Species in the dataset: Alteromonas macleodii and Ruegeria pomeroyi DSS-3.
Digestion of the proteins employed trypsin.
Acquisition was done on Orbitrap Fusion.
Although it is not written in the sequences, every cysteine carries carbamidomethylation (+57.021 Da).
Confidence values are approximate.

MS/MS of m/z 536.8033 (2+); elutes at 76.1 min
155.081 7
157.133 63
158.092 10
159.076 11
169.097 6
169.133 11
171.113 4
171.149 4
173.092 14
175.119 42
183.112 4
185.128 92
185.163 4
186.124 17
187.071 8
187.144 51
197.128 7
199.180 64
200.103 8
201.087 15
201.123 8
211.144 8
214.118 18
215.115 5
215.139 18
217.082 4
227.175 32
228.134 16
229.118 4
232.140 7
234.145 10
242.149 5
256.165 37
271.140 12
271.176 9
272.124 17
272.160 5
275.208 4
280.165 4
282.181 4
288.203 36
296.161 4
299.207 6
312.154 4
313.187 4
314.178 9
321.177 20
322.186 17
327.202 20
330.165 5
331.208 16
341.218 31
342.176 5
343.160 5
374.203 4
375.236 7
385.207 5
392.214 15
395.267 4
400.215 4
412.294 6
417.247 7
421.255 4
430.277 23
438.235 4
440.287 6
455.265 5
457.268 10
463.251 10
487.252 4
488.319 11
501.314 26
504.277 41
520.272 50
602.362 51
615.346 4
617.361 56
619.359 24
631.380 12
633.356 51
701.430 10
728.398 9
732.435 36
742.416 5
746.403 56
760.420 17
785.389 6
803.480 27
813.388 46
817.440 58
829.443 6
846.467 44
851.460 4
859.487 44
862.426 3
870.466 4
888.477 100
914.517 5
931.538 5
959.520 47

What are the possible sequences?
LAAAELSELR
Posterior probability: 0.99

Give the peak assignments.
175.119,y1
288.203,y2
417.247,y3
504.277,y4
617.361,y5
746.403,y6
817.440,y7
888.477,y8
959.520,y9
185.128,b2
256.165,b3
327.202,b4
158.092,y1-NH3
271.176,y2-NH3
400.215,y3-NH3
487.252,y4-NH3
728.398,y6-H2O
870.466,y8-H2O
438.235,b5-H2O
157.133,a2
299.207,a4
214.118,int AAA
272.124,int AAE
312.154,int ELS-H2O
330.165,int ELS
343.160,int AAAE
385.207,int AAEL
Further peaks fit a co-eluting peptide: ILNVLGAASSK (2+), giving b2 227.175, y2 234.145, y3 321.177, b3 341.218, y4 392.214, b4 440.287, y5 463.251, y6 520.272, y7 633.356, y9 846.467